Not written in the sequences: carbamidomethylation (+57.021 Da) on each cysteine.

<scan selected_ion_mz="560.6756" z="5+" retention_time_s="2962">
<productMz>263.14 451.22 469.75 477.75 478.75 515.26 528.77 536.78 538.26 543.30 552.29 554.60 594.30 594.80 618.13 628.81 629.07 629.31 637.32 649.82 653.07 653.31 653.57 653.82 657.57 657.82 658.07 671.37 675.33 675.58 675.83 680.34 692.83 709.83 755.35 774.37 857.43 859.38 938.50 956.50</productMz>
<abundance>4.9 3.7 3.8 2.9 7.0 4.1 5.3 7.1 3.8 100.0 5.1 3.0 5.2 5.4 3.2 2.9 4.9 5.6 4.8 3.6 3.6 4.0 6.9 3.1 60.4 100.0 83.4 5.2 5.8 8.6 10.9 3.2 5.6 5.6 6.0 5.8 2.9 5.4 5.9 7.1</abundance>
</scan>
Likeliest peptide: TADAAAACKRPAAEVEDAKTM(+15.99)IAVHW
Estimated probability: 0.35
Other contenders: another sequence or form (0.65)
Neutral mass: 2798.342 Da
What each peak is: 536.78: y9²⁺ | 538.26: b16³⁺ | 594.30: y10²⁺ | 594.80: y10²⁺ M+1 | 649.82: y11-H2O²⁺ | 692.83: b14²⁺

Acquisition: The sample was obtained from Chlamydomonas reinhardtii. Sample details: run type: fraction series; strain: UTEX 90; material: whole-cell native extract; treatment: DSSO crosslinking (0.5 mM, 1 hour); extract: size exclusion chromatography fraction of native extract; fraction: SEC fraction 19. The peptides result from digestion with chymotrypsin. Data were collected with CID fragmentation on Orbitrap Fusion Lumos.